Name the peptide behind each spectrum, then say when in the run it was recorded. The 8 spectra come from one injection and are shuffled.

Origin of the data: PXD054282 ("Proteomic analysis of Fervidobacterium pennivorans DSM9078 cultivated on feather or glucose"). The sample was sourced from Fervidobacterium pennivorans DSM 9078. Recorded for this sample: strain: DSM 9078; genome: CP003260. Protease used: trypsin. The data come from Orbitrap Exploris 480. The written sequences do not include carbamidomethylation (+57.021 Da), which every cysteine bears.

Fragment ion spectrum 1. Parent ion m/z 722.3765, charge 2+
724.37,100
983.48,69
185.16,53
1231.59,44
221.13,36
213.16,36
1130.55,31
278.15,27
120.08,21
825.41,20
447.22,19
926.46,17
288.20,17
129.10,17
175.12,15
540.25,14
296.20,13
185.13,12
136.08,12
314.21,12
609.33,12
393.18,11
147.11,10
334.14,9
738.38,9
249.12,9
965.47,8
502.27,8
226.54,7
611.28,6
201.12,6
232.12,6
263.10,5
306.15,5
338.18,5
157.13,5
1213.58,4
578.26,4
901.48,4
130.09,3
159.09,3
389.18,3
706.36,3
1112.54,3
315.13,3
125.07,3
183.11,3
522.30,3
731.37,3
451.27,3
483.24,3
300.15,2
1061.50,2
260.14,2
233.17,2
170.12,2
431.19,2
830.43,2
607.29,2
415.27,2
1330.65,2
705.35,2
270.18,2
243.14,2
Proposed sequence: LVTFGTSESAIYR
Est. probability: 99%
Annotation: Imm-F at 120.08; Imm-Y at 136.08; internal AI-28 at 157.13; y1 at 175.12; internal VT-18 at 183.11; internal AI at 185.13; a2 at 185.16; internal VT at 201.12; b2 at 213.16; internal TF-28 at 221.13; internal TF at 249.12; b3-18 at 296.20; internal TFG at 306.15; b3 at 314.21; y2 at 338.18; internal FGTS at 393.18; y3 at 451.27; y9-18^2 at 483.24; y4 at 522.30; y11-18^2 at 607.29; y5 at 609.33; y6 at 738.38; y7 at 825.41; y8 at 926.46; y9-18 at 965.47; y9 at 983.48; y10-18 at 1112.54; y10 at 1130.55; y11-18 at 1213.58; y11 at 1231.59; y12 at 1330.65
tR = 62.9 min

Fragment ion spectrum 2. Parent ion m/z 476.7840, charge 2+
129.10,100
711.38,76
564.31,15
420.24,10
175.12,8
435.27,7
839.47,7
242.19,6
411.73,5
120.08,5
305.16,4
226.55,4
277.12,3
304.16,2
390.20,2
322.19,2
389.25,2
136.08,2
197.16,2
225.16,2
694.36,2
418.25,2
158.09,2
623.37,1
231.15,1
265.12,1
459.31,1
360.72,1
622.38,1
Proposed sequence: LKFELFR
Est. probability: 99%
Annotation: Imm-F at 120.08; y1-17 at 158.09; y1 at 175.12; b2-17 at 225.16; b2 at 242.19; internal FE at 277.12; y2-17 at 305.16; y2 at 322.19; b3 at 389.25; internal FEL at 390.20; y6-17^2 at 411.73; y3-17 at 418.25; y6^2 at 420.24; y3 at 435.27; y4 at 564.31; y5-17 at 694.36; y5 at 711.38; y6 at 839.47
tR = 61.8 min

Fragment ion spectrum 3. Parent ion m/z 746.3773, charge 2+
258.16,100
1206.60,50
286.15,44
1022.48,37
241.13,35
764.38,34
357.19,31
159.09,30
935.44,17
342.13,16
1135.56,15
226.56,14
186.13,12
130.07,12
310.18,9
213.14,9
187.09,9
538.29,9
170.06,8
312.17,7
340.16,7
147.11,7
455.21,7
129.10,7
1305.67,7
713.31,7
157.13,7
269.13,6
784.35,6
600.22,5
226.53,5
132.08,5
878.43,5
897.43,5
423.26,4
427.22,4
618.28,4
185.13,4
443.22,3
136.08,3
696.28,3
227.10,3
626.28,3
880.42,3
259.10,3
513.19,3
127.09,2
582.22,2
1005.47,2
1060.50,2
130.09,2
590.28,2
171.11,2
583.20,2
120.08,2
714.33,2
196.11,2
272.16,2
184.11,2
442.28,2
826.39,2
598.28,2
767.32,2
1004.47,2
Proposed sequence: WVALSGNPEDIYK
Est. probability: 99%
Annotation: y1-18 at 129.10; y1-17 at 130.09; Imm-Y at 136.08; y1 at 147.11; internal AL-28 at 157.13; Imm-W at 159.09; internal VA at 171.11; internal AL at 185.13; internal PE at 227.10; a2 at 258.16; internal SGN at 259.10; internal ALS at 272.16; b2 at 286.15; y2 at 310.18; internal PED at 342.13; b3 at 357.19; y3 at 423.26; internal PEDI at 455.21; y4 at 538.29; internal PEDIY at 618.28; y6 at 764.38; y7 at 878.43; y8 at 935.44; y9-18 at 1004.47; y9 at 1022.48; y10 at 1135.56; y11 at 1206.60; y12 at 1305.67
tR = 71.5 min

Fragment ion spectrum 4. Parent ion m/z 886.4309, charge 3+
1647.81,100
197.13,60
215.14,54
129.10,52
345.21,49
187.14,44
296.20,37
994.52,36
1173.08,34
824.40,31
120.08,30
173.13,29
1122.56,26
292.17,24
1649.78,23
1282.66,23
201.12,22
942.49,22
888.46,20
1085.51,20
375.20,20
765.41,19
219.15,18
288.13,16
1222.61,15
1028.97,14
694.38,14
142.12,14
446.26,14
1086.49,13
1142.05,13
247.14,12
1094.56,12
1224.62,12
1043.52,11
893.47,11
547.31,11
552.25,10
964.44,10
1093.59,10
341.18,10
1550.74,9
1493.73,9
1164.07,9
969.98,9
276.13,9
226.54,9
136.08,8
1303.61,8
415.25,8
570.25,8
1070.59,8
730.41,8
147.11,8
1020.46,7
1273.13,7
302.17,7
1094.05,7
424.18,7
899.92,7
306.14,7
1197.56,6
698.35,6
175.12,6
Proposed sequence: VFQILEEEEEEPDKPDAIELER
Est. probability: 99%
Annotation: Imm-F at 120.08; y1 at 175.12; a2 at 219.15; b2 at 247.14; b3 at 375.20; b6 at 730.41; y15^2 at 899.92; y8 at 942.49; b16^2 at 964.44; y17^2 at 1028.97; y9 at 1070.59; y18^2 at 1085.51; y19^2 at 1142.05; y20-17^2 at 1197.56; y11 at 1282.66
Further peaks fit a co-eluting peptide: ITVTGTFYKPGPGDMVTQAFTTPTK, charge 3, m/z 886.79; its peaks: y1 at 147.11; b2 at 215.14; y3 at 345.21; b4 at 415.25; y4 at 446.26; y5 at 547.31; y6 at 694.38; y7 at 765.41; y8 at 893.47; y9 at 994.52; y10 at 1093.59; y11 at 1224.62; y14 at 1493.73; y15 at 1550.74; y16 at 1647.81
tR = 77.0 min

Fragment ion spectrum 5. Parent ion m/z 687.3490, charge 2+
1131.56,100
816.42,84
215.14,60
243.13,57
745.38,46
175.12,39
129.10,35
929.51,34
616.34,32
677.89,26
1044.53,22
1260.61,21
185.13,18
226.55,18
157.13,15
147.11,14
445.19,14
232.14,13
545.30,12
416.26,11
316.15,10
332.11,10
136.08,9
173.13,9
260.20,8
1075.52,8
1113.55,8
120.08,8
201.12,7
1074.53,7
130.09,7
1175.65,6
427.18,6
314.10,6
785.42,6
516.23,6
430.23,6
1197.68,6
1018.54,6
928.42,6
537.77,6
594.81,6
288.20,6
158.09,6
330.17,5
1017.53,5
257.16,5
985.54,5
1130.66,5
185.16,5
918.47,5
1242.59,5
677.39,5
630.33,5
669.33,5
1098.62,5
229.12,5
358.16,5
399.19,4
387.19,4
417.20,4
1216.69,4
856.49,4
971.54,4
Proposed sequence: IESDLAEAEQLR
Est. probability: 99%
Annotation: internal LA-28 at 157.13; y1-17 at 158.09; y1 at 175.12; internal LA at 185.13; internal DL-28 at 201.12; a2 at 215.14; internal DL at 229.12; b2 at 243.13; y2 at 288.20; internal ESD-18 at 314.10; internal SDL at 316.15; b3 at 330.17; internal ESD at 332.11; internal SDLA at 387.19; y3 at 416.26; a4 at 417.20; b4-18 at 427.18; b4 at 445.19; y4 at 545.30; y5 at 616.34; y6 at 745.38; y7 at 816.42; y8 at 929.51; y9 at 1044.53; y10-18 at 1113.55; y10 at 1131.56; y11-18 at 1242.59; y11 at 1260.61
tR = 53.0 min

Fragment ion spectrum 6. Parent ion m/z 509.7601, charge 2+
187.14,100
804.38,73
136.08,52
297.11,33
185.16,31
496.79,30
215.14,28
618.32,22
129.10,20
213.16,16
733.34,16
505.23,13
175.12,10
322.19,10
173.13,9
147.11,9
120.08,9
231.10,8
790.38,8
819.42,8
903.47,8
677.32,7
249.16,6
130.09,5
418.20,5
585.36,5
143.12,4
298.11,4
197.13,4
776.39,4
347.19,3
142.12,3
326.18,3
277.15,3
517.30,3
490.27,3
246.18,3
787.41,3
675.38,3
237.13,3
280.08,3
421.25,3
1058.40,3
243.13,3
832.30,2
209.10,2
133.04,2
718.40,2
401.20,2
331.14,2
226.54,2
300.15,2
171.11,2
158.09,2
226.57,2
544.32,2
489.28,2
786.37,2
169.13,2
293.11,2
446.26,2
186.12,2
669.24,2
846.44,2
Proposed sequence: TIADLSGGER
Est. probability: 99%
Annotation: y1-17 at 158.09; y1 at 175.12; a2 at 187.14; b2-18 at 197.13; b2 at 215.14; internal IAD at 300.15; b4 at 401.20; y4 at 418.20; y5 at 505.23; y6 at 618.32; y7 at 733.34; y8-18 at 786.37; y8 at 804.38
tR = 31.1 min

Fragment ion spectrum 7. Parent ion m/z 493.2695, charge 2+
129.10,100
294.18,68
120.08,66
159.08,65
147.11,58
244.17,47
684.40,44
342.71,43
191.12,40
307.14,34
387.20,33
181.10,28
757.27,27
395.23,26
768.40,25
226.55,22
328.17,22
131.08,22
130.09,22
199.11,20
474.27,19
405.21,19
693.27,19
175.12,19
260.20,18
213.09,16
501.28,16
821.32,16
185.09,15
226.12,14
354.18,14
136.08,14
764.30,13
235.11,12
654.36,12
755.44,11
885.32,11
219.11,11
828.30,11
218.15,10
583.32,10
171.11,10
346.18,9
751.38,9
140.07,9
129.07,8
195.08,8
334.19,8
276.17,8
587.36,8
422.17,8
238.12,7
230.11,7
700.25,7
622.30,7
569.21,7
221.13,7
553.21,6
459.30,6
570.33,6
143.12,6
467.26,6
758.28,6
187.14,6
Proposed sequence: ETAPQQLAK
Est. probability: 99%
Annotation: y1-18 at 129.10; y1-17 at 130.09; y1 at 147.11; b2-18 at 213.09; y2 at 218.15; y5^2 at 294.18; y6-17^2 at 334.19; y6^2 at 342.71; internal PQQ at 354.18; y4 at 459.30; internal PQQL at 467.26; y5-17 at 570.33; y5 at 587.36; y6 at 684.40; b7-17 at 751.38; y7 at 755.44; b7 at 768.40
Further peaks fit a co-eluting peptide: TGAGMM(ox)DCK, charge 2, m/z 493.69; its peaks: b2 at 159.08; b3 at 230.11; y2 at 307.14; y3 at 422.17; y4 at 569.21; y5 at 700.25; y6 at 757.27; y7 at 828.30; y8 at 885.32
tR = 19.9 min

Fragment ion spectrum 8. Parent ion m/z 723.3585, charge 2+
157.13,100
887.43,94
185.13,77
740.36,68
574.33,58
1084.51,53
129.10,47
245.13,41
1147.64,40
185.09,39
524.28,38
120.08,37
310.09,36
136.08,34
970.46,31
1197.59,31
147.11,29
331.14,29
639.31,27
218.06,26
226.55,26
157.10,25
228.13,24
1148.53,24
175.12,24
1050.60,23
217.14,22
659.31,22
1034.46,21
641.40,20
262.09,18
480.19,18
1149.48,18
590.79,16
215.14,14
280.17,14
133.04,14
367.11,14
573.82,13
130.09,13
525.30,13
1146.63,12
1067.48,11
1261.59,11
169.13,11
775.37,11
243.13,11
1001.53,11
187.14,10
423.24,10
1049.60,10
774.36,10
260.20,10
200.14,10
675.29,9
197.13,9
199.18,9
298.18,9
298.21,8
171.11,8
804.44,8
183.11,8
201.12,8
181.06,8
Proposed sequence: AILNM(ox)FTDTTFR
Est. probability: 99%
Annotation: Imm-F at 120.08; a2 at 157.13; y1 at 175.12; b2 at 185.13; b3 at 298.21; y3 at 423.24; y4 at 524.28; y5 at 639.31; y6 at 740.36; y7 at 887.43; y8-64 at 970.46; y8 at 1034.46; y9-64 at 1084.51; y10-64 at 1197.59; y10 at 1261.59
tR = 74.0 min